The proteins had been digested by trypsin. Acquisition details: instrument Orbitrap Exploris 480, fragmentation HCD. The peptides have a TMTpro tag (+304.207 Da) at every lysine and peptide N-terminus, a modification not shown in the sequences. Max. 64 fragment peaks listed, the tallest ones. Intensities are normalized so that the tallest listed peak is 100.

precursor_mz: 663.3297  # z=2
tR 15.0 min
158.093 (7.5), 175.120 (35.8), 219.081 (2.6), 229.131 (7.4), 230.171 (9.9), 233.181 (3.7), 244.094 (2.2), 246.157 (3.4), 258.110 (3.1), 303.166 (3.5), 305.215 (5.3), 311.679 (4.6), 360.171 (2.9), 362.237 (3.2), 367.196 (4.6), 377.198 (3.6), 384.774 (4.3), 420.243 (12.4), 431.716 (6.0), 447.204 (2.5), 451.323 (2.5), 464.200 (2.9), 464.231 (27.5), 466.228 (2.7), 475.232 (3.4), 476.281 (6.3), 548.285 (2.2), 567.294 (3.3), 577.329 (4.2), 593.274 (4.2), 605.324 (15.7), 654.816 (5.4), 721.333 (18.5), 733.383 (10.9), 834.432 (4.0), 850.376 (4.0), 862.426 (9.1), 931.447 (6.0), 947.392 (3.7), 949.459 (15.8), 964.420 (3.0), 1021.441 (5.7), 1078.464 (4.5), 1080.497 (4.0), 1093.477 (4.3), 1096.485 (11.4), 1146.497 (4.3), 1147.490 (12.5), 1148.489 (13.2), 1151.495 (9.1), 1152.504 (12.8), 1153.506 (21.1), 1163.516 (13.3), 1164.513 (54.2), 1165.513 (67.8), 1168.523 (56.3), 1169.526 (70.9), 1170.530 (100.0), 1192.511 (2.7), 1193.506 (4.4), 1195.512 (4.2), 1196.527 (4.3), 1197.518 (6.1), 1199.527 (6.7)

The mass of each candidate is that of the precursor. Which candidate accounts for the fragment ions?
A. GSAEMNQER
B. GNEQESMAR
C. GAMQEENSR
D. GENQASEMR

The answer is GNEQESMAR, option B. Match counts for b and y ions: 3 for A, 15 for B, 3 for C and 7 for D.

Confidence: high, 99%
Ion assignments: {"175.120": "y1", "464.231": "y4", "721.333": "y6", "949.459": "b6", "605.324": "b3", "733.383": "b4", "862.426": "b5", "158.093": "y1-NH3", "229.131": "y2-NH3", "476.281": "b2", "931.447": "b6-H2O", "654.816": "p-NH3^2", "305.215": "whole tag", "593.274": "y5", "577.329": "a3", "1080.497": "b7", "834.432": "a5", "850.376": "y7", "947.392": "y8-NH3", "377.198": "y3", "246.157": "y2", "362.237": "b1", "964.420": "y8", "360.171": "y3-NH3", "447.204": "y4-NH3"}